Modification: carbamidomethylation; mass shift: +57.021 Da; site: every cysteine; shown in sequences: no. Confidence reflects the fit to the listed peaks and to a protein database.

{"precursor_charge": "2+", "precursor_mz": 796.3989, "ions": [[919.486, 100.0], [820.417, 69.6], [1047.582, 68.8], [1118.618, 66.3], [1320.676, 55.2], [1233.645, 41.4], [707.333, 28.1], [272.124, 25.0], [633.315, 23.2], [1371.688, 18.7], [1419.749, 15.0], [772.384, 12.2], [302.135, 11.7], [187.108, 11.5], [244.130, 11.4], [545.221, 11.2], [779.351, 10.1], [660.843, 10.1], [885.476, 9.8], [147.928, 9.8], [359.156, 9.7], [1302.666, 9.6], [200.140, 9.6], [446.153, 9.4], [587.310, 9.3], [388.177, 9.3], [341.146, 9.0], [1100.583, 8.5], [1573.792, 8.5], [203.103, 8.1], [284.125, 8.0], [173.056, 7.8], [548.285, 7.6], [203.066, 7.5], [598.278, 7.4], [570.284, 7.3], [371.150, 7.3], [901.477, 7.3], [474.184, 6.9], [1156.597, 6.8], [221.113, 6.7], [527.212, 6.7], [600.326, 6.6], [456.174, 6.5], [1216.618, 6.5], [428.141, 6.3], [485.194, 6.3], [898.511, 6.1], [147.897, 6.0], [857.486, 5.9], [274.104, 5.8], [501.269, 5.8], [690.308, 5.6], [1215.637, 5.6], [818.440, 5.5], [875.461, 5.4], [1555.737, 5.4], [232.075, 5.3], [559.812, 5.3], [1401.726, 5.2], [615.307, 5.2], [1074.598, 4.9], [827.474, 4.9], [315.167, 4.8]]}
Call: GDVSDAKVIRDTNTT, almost certain
Theoretical neutral mass: 1590.7849 Da; Precursor error: -1.1 ppm; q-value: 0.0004; Protein match: Cytotoxic granule-associated RNA binding protein tiar-1 (tiar-1, Q95QV8); Residues: 159-173; Species: Caenorhabditis elegans; Neutral mass: 1590.783 Da; Specificity: one end was not made by the enzyme; Residues whose order the peaks leave open: G1-D2, R10-D11, T12-N13
Ion assignments: 173.056 b2, 187.108 int VS, 200.140 int AK, 203.066 int SD, 203.103 y2-H2O, 221.113 y2, 244.130 a3, 272.124 b3, 274.104 int SDA, 284.125 int DVS-H2O, 302.135 int DVS, 315.167 int DAK, 341.146 b4-H2O, 359.156 b4, 456.174 b5-H2O, 474.184 b5, 527.212 b6-H2O, 545.221 b6, 559.812 y10++, 570.284 b11-NH3++, 660.843 y12++, 690.308 y6-NH3, 707.333 y6, 772.384 b8, 820.417 y7, 885.476 b9, 901.477 y8-H2O, 919.486 y8, 1047.582 y9, 1118.618 y10, 1156.597 b11, 1215.637 y11-H2O, 1216.618 y11-NH3, 1233.645 y11, 1302.666 y12-H2O, 1320.676 y12, 1371.688 b13, 1401.726 y13-H2O, 1419.749 y13

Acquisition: The sample was prepared from Caenorhabditis elegans. Sample conditions: strain: syp-4::ha(ie29); gfp::cosa-1(meIs8); genotype: HA-tagged SYP-4, GFP-tagged COSA-1; material: meiotic nuclei from germline; time: young adult (48 hours after L1); medium: peptone-enriched nematode growth medium with E. coli OP50; treatment: bait: anti-HA antibody (SYP-4::HA); extract: anti-HA immunoprecipitation, in-gel digestion. Digestion: chymotrypsin.